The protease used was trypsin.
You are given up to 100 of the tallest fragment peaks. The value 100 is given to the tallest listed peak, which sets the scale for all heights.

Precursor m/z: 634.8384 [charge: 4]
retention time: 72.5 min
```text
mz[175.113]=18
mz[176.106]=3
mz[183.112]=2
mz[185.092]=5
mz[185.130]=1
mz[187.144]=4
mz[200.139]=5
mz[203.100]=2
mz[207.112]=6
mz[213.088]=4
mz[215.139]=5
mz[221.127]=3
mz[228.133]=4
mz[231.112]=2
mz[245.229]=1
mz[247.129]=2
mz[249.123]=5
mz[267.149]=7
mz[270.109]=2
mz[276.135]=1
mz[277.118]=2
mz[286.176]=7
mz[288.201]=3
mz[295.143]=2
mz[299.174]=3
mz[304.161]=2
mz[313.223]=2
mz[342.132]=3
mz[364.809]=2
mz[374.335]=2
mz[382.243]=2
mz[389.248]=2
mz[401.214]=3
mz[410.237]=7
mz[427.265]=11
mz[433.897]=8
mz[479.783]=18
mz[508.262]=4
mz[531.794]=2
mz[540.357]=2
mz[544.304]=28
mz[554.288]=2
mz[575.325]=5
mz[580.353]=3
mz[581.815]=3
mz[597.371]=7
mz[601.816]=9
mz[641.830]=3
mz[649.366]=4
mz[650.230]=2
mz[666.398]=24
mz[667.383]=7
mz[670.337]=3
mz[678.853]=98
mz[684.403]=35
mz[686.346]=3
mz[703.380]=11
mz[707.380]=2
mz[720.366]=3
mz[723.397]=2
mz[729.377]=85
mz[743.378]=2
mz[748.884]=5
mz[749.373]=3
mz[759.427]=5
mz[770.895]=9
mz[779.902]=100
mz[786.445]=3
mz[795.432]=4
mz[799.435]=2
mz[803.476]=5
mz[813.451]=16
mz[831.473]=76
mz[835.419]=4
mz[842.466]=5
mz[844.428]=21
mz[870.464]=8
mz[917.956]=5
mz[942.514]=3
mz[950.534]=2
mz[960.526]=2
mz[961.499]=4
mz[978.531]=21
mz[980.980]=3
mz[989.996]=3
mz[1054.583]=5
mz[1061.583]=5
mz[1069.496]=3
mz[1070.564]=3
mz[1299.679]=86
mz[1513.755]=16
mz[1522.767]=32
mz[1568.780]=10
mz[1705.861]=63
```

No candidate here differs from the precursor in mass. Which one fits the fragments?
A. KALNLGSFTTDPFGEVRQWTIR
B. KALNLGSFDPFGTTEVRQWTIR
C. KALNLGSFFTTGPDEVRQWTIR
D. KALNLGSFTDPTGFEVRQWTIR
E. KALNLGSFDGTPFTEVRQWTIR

The answer is C, KALNLGSFFTTGPDEVRQWTIR. Matched b and y ion counts: 14 for A, 14 for B, 20 for C, 14 for D and 14 for E.

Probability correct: 0.99
Marked peaks: 288.20 is y2, 389.25 is y3, 575.33 is y4, 703.38 is y5, 479.78 is y7 2+, 544.30 is y8 2+, 601.82 is y9 2+, 1299.68 is y10, 433.90 is y10 3+, 678.85 is y11 2+, 729.38 is y12 2+, 779.90 is y13 2+, 1705.86 is y14, 200.14 is b2, 313.22 is b3, 427.27 is b4, 597.37 is b6, 684.40 is b7, 831.47 is b8, 978.53 is b9, 842.47 is y6-NH3, 1070.56 is y8-NH3, 641.83 is y10-NH3 2+, 670.34 is y11-NH3 2+, 720.37 is y12-H2O 2+, 770.90 is y13-H2O 2+, 844.43 is y14-H2O 2+, 917.96 is y15-H2O 2+, 990.00 is y17-H2O 2+, 183.11 is b2-NH3, 410.24 is b4-NH3, 666.40 is b7-H2O, 667.38 is b7-NH3, 960.53 is b9-H2O, 1061.58 is b10-H2O, 581.82 is b11-H2O 2+, 803.48 is a8, 185.09 is internal-PD-CO, 185.13 is internal-AL, 187.14 is internal-TI-CO, 203.10 is internal-TT, 213.09 is internal-PD, 215.14 is internal-TI, 221.13 is internal-FT-CO, 228.13 is internal-LN, 231.11 is internal-FT-H2O, 249.12 is internal-FT, 267.15 is internal-FF-CO, 270.11 is internal-GPD, 295.14 is internal-FF, 342.13 is internal-PDE